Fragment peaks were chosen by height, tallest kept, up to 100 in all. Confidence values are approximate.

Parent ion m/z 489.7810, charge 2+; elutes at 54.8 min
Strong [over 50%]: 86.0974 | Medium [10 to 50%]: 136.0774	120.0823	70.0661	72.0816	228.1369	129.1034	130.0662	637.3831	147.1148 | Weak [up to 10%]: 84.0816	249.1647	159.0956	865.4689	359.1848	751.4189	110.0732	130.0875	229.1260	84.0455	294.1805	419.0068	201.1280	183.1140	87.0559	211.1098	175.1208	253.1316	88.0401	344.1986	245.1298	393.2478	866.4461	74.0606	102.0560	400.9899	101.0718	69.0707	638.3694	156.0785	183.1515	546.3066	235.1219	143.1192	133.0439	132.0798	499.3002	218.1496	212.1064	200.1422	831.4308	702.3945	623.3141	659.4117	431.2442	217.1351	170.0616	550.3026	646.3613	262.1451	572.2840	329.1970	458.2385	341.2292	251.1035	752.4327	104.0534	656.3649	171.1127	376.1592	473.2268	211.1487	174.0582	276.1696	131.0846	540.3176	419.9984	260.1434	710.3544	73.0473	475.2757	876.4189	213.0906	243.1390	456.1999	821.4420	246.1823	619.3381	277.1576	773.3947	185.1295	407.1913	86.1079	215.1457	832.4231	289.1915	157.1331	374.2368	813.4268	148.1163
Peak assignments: 147.1148 -> y1 | 294.1805 -> y2 | 393.2478 -> y3 | 540.3176 -> y4 | 637.3831 -> y5 | 751.4189 -> y6 | 865.4689 -> y7 | 228.1369 -> b2 | 832.4231 -> b7 | 129.1034 -> y1-H2O | 130.0875 -> y1-NH3 | 277.1576 -> y2-NH3 | 262.1451 -> y4-NH3^2 | 211.1098 -> b2-NH3 | 200.1422 -> a2 | 212.1064 -> internal-NP | 217.1351 -> internal-PF-CO | 245.1298 -> internal-PF | 344.1986 -> internal-PFV | 70.0661 -> imm P | 72.0816 -> imm V | 84.0816 -> imm K-NH3 | 86.0974 -> imm L/I | 87.0559 -> imm N | 120.0823 -> imm F | 148.1163 -> y1+i
Suggested sequence: INNPFVFK
Match probability: 99%
PTMs: none
Elemental formula: C48H71N11O11
Calculated mass: 977.5335 Da
Bonds covered: 7 of 7
Source protein: Cleavage and polyadenylation specificity factor subunit 3 (CPSF3, Q9UKF6)
Residues: 299-306
Observed mass: 977.547 Da
Order taken from the database: none

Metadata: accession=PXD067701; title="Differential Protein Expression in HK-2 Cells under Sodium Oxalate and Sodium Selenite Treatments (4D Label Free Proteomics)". The sample comes from Homo sapiens. Experimental condition: strain: HK-2; material: cells. The proteins underwent trypsin digestion. Note that the data were acquired on Q Exactive with HCD fragmentation.